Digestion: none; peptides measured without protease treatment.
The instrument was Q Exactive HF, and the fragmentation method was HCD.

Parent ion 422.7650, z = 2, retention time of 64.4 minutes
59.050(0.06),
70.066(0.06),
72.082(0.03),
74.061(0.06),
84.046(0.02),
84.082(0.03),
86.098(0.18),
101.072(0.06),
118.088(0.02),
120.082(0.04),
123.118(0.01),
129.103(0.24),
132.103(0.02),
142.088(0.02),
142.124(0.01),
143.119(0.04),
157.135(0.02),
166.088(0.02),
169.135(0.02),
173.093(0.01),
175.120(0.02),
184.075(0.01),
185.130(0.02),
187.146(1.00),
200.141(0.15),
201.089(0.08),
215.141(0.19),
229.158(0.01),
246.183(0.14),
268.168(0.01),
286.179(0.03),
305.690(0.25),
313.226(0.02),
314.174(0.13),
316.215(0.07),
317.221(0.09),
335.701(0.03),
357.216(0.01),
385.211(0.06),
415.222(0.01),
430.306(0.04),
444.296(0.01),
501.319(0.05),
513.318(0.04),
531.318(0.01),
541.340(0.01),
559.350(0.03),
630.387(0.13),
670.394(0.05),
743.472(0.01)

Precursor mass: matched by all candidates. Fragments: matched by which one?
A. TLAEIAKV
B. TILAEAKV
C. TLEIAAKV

Result: A, TLAEIAKV.

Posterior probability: 0.99
Peak identities:
a2+	187.146
b2+	215.141
imm(L/I)	86.098
internal-AK	200.141
y2+	246.183
y6+	630.387
internal-LAE	314.174
y3+	317.221
internal-AE	201.089
a1+	74.061
internal-AEIA	385.211
y4+	430.306
imm(V)	72.082
b3+	286.179
y5+	559.350
imm(K-NH3)	84.082
imm(E-H2O)	84.046
internal-LA	185.130
y1+	118.088
internal-IAK	313.226
internal-LA-CO	157.135
internal-AE-CO	173.093
b4+	415.222
b3-H2O+	268.168
y2-NH3+	229.158
y5-H2O+	541.340
y7+	743.472